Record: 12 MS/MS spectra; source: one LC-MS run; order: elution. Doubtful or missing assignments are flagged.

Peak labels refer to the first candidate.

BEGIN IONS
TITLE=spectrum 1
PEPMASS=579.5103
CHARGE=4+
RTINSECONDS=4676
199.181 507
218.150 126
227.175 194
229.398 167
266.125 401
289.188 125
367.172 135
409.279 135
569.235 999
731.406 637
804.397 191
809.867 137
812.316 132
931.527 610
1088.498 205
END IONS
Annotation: y2 +AK at 218.150; y3 +A at 289.188; y10 at 1088.498; y15^2 at 809.867; b2 +HQ at 266.125; b3 +T at 367.172; b5 +SD at 569.235; b8 +AGD at 812.316
Plausible peptides:
* HQTSDAGDSAEKHFDDAVDAAK - highly likely, 90%
Stretches of unproven order: H1-Q2, S4-D5, A6-G7, S9-K12, H13-D19, A21-K22

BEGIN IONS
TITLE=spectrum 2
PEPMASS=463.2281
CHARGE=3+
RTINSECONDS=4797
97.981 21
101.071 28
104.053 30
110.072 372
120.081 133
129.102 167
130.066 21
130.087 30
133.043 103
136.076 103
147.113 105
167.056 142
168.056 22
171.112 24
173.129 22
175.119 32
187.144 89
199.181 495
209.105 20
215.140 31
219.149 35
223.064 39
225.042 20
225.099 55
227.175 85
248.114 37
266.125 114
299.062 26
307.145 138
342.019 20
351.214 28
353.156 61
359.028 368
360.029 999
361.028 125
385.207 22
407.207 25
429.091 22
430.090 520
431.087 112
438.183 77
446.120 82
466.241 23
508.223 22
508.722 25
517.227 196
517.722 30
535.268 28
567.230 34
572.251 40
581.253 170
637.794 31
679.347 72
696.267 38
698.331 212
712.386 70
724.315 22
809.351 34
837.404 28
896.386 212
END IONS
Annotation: y1 +K at 147.113; y2 +C[+57.0215] at 307.145; y3 +M at 438.183; y4 +E at 567.230; y5 +E at 696.267; y6 +I at 809.351; y7 +S at 896.386; y8^2 +H at 517.227; y10^2 +GA at 581.253; y11^2 +I at 637.794; b2 +II at 227.175; y1-H2O at 129.102; y1-NH3 at 130.087; y8-H2O^2 at 508.223; y10-H2O^2 at 572.251; a2 at 199.181; GAH internal at 266.125; GAHS internal at 353.156; imm(M) at 104.053; imm(H) at 110.072; imm(C(cam)) at 133.043; y8-H2O^2 isotope at 508.722
Plausible peptides:
* IIGAHSIEEMC[+57.0215]K - almost certain, 99%
Stretches of unproven order: G3-A4

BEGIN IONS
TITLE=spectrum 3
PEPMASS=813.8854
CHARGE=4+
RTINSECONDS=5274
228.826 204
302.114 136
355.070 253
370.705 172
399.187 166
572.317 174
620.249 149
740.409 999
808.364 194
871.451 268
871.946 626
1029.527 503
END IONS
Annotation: y5 at 572.317; y7 +PA at 740.409; y7^2 at 370.705; y10 +STT at 1029.527; y16^2 at 871.451; b2 +WD at 302.114; ETPA internal at 399.187
Plausible peptides:
* WDETPAHSTGAADATPSVDKWSTTPAAQTPR - about even, 60%

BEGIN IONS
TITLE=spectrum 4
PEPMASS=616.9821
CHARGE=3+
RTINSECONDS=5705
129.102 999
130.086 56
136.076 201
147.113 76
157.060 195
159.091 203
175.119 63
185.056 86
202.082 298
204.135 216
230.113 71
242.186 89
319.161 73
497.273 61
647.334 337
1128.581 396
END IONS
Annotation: y1 +K at 147.113; y2 +G at 204.135; y3 +D at 319.161; y6 +TQV at 647.334; y11 at 1128.581; b2 +SN at 202.082; y1-H2O at 129.102; y1-NH3 at 130.086; b2-NH3 at 185.056; TQ internal at 230.113; LK internal at 242.186; imm(Y) at 136.076
Plausible peptides:
* SNYDLKPGDVITQVDGK - highly likely, 90%
Stretches of unproven order: S1-N2, Y3-K6, P7-I11, T12-V14

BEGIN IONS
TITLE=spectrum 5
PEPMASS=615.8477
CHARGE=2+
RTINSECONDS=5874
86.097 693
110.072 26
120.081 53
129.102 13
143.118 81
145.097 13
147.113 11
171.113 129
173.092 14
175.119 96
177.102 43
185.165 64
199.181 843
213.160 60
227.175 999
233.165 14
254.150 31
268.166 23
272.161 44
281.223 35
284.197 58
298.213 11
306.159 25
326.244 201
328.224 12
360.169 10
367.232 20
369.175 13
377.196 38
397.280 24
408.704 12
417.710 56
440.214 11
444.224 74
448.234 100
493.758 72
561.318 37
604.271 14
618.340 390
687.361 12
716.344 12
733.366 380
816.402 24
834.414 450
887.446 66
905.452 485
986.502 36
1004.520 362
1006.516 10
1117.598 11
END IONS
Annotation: y1 +K at 147.113; y8 at 834.414; y8^2 at 417.710; y9 +A at 905.452; y10 +V at 1004.520; y11 +L at 1117.598; b2 +IL at 227.175; b3 +V at 326.244; b4 +A at 397.280; y1-H2O at 129.102; a2 at 199.181; VA-CO internal at 143.118; VA internal at 171.113; LV-CO internal at 185.165; LV internal at 213.160; LVA internal at 284.197; imm(L/I) at 86.097
Plausible peptides:
* ILVANNGLAAM[+15.9949]K - highly likely, 90%
Stretches of unproven order: N5-M11

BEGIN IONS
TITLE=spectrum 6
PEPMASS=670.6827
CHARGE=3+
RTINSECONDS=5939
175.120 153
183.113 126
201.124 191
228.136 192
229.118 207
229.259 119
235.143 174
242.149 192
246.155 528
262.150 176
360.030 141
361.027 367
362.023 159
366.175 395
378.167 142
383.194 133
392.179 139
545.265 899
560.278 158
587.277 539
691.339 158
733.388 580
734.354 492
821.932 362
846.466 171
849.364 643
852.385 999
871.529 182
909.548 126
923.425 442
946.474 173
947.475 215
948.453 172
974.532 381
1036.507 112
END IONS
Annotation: y1 +R at 175.120; y2 +S at 262.150; y5 +PGE at 545.265; y8 +GSY at 852.385; y9 +A at 923.425; y10 +L at 1036.507; b7 at 733.388; b8 +I at 846.466; b9 +Q at 974.532; b5-NH3 at 560.278; AGV internal at 228.136; LAG internal at 242.149; VYD internal at 378.167
Plausible peptides:
* KVYDAGVIQLAGSYPGESR - highly likely, 90%
Stretches of unproven order: K1-V7, G12-Y14, P15-E17

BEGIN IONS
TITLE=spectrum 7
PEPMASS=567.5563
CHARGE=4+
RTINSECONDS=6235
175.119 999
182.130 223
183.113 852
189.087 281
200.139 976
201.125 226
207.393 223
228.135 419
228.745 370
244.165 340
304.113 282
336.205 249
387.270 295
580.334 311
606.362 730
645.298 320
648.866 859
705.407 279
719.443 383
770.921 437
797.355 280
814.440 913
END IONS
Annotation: y1 +R at 175.119; y3 +VL at 387.270; y9^2 at 580.334; y10^2 +H at 648.866; y11^2 +I at 705.407; y12^2 +M at 770.921; y13^2 +S at 814.440; b2 +QV at 228.135; a2 at 200.139
Plausible peptides:
* QVLNNASMIHQRPLYDVLR - highly likely, 90%
Stretches of unproven order: Q1-V2, L3-A6, Q11-D16, V17-L18

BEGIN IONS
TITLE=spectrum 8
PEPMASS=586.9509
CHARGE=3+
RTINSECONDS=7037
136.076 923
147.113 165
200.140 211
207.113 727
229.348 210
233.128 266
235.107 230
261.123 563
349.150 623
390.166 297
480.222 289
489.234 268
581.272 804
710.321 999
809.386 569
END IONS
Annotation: y4 at 480.222; y5 +T at 581.272; y6 +E at 710.321; y7 +V at 809.386; b2 +AY at 235.107; b3 +N at 349.150; a2 at 207.113; PY-CO internal at 233.128; PY internal at 261.123; PYE internal at 390.166; PYEV internal at 489.234; imm(Y) at 136.076
Plausible peptides:
* AYNIPYEVVETSMSR - highly likely, 90%
Stretches of unproven order: A1-Y2, I4-V8, S12-R15

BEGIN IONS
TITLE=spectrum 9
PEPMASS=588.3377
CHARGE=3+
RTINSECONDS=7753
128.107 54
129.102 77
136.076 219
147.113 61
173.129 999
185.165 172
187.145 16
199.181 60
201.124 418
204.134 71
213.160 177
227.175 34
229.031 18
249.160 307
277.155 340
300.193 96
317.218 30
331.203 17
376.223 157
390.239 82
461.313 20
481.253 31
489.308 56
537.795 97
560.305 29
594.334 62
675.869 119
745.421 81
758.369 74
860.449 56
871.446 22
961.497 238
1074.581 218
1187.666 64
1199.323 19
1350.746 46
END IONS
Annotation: y1 +K at 147.113; y2 +G at 204.134; y3 +L at 317.218; y5 +NE at 560.305; y7 +GK at 745.421; y8 +D at 860.449; y9 +T at 961.497; y9^2 at 481.253; y10 +I at 1074.581; y10^2 at 537.795; y11 +I at 1187.666; y11^2 at 594.334; y12^2 +Y at 675.869; b2 +SI at 201.124; b3 +V at 300.193; y1-H2O at 129.102; a2 at 173.129; IV-CO internal at 185.165; II-CO internal at 199.181; IV internal at 213.160; II internal at 227.175; LY-CO internal at 249.160; LY internal at 277.155; VLY internal at 376.223; LYI internal at 390.239; IVLY internal at 489.308; imm(Y) at 136.076
Plausible peptides:
* SIVLYIITDGKNELGK - almost certain, 99%
Stretches of unproven order: S1-I2, G10-K11, N12-E13

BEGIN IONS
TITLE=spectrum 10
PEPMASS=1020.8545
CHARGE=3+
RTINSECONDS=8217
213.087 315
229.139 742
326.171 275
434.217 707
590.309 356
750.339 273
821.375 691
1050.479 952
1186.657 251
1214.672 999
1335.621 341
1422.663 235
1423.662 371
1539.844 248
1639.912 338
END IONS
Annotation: y3 +MQR at 434.217; y5 +GV at 590.309; y6 +C[+57.0215] at 750.339; y7 +A at 821.375; y9 +TQ at 1050.479; y12 +GEV at 1335.621; y13 +S at 1422.663; b11 at 1214.672; b14 +PDI at 1539.844; PD internal at 213.087; PDI internal at 326.171; y13 isotope at 1423.662
Plausible peptides:
* VC[+57.0215]ALGFRPITVPDIVSGEVTQAC[+57.0215]GVMQR - highly likely, 90%
Stretches of unproven order: V1-V11, P12-I14, G17-V19, T20-Q21, G24-V25, M26-R28

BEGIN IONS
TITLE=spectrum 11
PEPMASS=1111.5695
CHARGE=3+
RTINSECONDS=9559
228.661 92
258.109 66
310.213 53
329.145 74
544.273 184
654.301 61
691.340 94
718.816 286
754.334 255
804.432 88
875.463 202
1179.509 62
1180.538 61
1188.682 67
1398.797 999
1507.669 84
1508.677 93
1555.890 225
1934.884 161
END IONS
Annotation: y5 at 544.273; y6 +F at 691.340; y7 +L at 804.432; y8 +A at 875.463; y11 +VTI at 1188.682; y13 +PL at 1398.797; b11 at 1179.509; b12^2 +Q at 654.301; b13^2 +E at 718.816; b14 +A at 1507.669; b14^2 at 754.334; b19 at 1934.884; QE internal at 258.109; VPL internal at 310.213; QEA internal at 329.145; b14 isotope at 1508.677
Plausible peptides:
* AFITHGGYNSMQEAISAGVPLVTIALFGDQPK - highly likely, 90%
Stretches of unproven order: A1-M11, I15-V19, P20-L21, V22-I24, G28-K32

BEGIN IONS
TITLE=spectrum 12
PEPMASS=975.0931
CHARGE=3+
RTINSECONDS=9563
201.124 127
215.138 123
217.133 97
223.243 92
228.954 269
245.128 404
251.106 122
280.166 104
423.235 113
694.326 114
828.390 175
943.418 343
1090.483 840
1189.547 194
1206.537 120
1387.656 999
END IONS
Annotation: y3 +TFR at 423.235; y6 +EFE at 828.390; y7 +D at 943.418; y8 +F at 1090.483; y9 +V at 1189.547; y11 +PT at 1387.656; y11^2 at 694.326; b2 +TL at 215.138; LS internal at 201.124; FP-CO internal at 217.133; FP internal at 245.128
Plausible peptides:
* TLSEEDVM[+15.9949]SYSMFPTVFDEFETFR - about even, 50%
* TLSEEDVMSYSM[+15.9949]FPTVFDEFETFR - about even, 40%
The fragments leave the site open.

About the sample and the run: Sample: Caenorhabditis elegans. Protease for the digest: trypsin. Spectra were acquired by HCD fragmentation; the instrument was Q Exactive HF.